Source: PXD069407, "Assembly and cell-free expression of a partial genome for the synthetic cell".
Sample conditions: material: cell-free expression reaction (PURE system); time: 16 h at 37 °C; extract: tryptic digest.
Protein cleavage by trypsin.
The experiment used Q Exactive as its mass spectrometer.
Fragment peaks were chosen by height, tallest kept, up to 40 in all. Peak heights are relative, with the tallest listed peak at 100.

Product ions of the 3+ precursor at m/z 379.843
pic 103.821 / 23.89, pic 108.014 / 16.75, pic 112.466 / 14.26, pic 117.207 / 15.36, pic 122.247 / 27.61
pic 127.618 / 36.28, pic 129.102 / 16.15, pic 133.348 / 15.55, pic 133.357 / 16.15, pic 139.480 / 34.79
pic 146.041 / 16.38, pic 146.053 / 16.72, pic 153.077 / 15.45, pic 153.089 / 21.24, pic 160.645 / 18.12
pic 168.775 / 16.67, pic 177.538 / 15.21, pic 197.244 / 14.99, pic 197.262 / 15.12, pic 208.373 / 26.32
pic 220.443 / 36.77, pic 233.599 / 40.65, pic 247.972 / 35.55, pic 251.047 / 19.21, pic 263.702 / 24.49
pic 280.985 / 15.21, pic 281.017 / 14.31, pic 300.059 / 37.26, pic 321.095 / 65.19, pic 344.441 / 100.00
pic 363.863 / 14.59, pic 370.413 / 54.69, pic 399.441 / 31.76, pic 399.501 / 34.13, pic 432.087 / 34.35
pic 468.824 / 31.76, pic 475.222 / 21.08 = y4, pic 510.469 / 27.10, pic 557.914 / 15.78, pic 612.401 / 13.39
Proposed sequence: KMAGQM(ox)GNER
Assignment confidence: toss-up
Lower-ranked matches: KM(ox)AGQMGNER [long shot]
These differ only in where the modification sits.
Observed mass: 1136.507 Da